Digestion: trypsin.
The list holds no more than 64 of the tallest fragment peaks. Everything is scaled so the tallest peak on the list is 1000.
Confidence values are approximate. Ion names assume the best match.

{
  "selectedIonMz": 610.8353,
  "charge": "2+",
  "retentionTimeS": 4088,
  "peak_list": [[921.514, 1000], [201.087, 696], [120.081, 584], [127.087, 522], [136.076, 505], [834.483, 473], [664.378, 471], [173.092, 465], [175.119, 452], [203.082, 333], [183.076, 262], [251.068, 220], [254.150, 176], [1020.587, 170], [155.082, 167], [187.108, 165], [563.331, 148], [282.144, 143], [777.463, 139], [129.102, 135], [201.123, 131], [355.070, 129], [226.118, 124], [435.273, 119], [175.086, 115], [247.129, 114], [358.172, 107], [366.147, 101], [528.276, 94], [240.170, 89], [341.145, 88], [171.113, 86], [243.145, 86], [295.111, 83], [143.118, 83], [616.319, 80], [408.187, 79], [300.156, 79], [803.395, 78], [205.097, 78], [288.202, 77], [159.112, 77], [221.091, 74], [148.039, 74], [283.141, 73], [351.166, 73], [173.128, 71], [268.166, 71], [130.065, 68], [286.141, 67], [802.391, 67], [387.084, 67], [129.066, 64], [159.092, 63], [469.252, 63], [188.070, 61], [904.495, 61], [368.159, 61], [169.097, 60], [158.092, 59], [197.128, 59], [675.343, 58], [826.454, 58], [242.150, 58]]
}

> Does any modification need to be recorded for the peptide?
No, none.

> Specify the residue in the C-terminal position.
Arginine [R].

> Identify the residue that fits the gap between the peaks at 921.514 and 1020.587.
Gap: 99.073 | Match: valine (V) | Residue mass: 99.068

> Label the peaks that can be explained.
m/z 921.514: y8
m/z 201.087: b2
m/z 120.081: imm. F
m/z 834.483: y7
m/z 664.378: y5
m/z 173.092: a2
m/z 175.119: y1
m/z 183.076: b2-H2O
m/z 1020.587: y9
m/z 187.108: int(VS)
m/z 563.331: y4
m/z 282.144: b3-H2O
m/z 777.463: y6
m/z 435.273: y3
m/z 171.113: int(AV)
m/z 143.118: int(AV-CO)
m/z 300.156: b3
m/z 288.202: y2
m/z 159.112: int(VS-CO)
m/z 904.495: y8-NH3
m/z 169.097: int(VS-H2O)
m/z 158.092: y1-NH3

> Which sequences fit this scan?
1. EAVSGLTQFLR (prob. 99%)

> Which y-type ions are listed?
y1, y2, y3, y4, y5, y6, y7, y8 and y9.

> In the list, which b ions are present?
b2 and b3.

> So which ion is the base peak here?
m/z 921.514 = y8; the last 8 residues (SGLTQFLR), charge 1+.

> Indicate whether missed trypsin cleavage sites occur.
Count: 0.